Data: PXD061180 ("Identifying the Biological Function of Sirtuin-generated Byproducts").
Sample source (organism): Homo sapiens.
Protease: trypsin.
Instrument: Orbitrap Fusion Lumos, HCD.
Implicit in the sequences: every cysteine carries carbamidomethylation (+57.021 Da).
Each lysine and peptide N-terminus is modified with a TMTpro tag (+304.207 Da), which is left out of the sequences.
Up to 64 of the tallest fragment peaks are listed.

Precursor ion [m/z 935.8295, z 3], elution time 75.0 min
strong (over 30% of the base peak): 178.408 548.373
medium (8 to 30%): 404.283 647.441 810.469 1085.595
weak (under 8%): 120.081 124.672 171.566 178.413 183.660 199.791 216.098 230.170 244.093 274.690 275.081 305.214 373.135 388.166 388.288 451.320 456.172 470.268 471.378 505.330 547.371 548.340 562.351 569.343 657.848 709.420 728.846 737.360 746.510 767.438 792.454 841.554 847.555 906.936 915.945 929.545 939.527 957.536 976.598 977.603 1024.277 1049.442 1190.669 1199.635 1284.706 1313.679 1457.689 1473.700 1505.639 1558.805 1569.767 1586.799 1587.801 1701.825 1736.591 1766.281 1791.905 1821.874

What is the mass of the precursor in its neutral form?
2804.467 Da, where the mass equals 3 times (m/z − 1.00728).

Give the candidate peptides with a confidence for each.
VTGFTFQNNCLNEETVVPK [0.99]

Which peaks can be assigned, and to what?
  120.081 F immonium
  216.098 NE-CO internal
  244.093 NE internal
  274.690 y2^2
  275.081 NC internal
  305.214 intact tag
  373.135 NEE internal
  388.166 NCL internal
  404.283 b1
  451.320 y1
  505.330 b2
  548.373 y2
  562.351 b3
  647.441 y3
  709.420 b4
  746.510 y4
  792.454 b5-H2O
  810.469 b5
  847.555 y5
  929.545 a6
  939.527 b6-H2O
  957.536 b6
  976.598 y6
  977.603 y6 13C
  1085.595 b7
  1199.635 b8
  1313.679 b9
  1473.700 b10
  1558.805 a11
  1569.767 b11-NH3
  1586.799 b11
  1587.801 b11 13C